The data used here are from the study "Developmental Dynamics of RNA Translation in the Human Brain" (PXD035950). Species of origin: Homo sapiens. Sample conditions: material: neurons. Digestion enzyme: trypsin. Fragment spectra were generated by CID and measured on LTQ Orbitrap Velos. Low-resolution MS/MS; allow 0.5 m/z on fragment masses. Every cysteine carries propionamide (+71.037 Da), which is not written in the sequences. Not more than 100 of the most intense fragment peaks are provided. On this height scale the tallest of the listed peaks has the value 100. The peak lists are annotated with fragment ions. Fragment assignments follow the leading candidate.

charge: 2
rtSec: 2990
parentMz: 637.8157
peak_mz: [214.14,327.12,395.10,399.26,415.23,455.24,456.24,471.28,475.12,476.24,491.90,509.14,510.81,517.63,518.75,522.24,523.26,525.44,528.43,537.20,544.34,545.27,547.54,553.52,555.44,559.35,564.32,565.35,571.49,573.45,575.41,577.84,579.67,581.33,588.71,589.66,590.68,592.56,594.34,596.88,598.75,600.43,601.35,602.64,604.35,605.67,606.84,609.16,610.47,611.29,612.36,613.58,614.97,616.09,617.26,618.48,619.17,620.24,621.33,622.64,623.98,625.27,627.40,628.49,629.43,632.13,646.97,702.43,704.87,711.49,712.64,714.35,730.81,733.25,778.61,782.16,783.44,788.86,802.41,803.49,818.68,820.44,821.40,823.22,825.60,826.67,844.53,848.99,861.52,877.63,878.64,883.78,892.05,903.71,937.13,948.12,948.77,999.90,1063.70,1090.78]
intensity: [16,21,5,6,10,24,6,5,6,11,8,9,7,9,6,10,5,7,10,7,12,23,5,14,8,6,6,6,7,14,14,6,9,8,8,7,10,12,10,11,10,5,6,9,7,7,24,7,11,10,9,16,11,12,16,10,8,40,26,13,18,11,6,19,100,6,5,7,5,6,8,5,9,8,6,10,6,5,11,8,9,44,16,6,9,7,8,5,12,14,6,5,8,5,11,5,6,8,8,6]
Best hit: none found
Observed mass: 1273.617 Da